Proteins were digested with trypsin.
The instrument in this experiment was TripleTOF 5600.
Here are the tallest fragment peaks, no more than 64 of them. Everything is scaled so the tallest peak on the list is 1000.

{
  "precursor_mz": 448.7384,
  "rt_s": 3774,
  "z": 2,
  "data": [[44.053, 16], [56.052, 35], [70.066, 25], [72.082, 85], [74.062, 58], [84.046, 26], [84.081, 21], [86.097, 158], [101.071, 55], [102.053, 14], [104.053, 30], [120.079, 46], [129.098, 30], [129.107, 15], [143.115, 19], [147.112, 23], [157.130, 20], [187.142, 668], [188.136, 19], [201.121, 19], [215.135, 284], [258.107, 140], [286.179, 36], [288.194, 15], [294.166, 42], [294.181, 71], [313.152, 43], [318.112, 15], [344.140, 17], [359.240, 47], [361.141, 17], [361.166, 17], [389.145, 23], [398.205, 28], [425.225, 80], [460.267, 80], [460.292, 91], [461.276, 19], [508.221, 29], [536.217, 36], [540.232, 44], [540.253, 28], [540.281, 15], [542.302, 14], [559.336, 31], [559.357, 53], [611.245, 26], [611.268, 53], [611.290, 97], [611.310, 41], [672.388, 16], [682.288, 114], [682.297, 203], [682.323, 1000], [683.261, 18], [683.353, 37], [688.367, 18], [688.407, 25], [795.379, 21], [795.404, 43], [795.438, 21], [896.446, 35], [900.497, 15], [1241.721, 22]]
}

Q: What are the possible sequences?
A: {"TLAADMFK": "99%"}

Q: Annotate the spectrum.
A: 74.062 = a1, 84.081 = imm. K-NH3, 86.097 = imm. L/I, 104.053 = imm. M, 120.079 = imm. F, 147.112 = y1, 187.142 = a2, 215.135 = b2, 258.107 = internal AAD, 286.179 = b3, 294.181 = y2, 318.112 = internal ADM, 389.145 = internal AADM, 398.205 = y7(2+), 425.225 = y3, 540.253 = y4, 611.290 = y5, 682.323 = y6, 795.404 = y7, 896.446 = precursor

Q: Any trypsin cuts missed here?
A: None were missed.